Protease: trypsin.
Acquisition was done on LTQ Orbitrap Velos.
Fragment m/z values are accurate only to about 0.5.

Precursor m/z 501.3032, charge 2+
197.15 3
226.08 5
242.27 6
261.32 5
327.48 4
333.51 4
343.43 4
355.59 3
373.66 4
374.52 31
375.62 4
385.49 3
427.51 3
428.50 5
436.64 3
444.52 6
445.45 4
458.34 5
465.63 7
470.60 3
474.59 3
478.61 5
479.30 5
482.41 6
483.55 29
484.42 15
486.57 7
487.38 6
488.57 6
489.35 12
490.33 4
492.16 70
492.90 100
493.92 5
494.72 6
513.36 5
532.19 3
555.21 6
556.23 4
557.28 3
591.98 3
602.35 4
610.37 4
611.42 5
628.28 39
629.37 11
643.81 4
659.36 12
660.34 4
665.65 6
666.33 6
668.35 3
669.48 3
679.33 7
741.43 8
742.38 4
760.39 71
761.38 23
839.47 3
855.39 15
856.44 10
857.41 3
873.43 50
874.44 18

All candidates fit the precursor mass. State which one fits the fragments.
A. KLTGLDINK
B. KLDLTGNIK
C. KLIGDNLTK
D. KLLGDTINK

Candidate A, KLTGLDINK.

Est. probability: 99%
Fragment assignments: 760.39 = y7, 492.16 = p-H2O++, 873.43 = y8, 628.28 = b6, 374.52 = y3, 761.38 = y7 M+1, 874.44 = y8 M+1, 855.39 = b8, 489.35 = y4, 659.36 = y6, 629.37 = b6 M+1, 856.44 = b8 M+1, 741.43 = b7, 242.27 = b2, 513.36 = b5, 611.42 = b6-NH3, 261.32 = y2, 660.34 = y6 M+1, 610.37 = b6-H2O, 375.62 = y3 M+1, 602.35 = y5, 490.33 = y4 M+1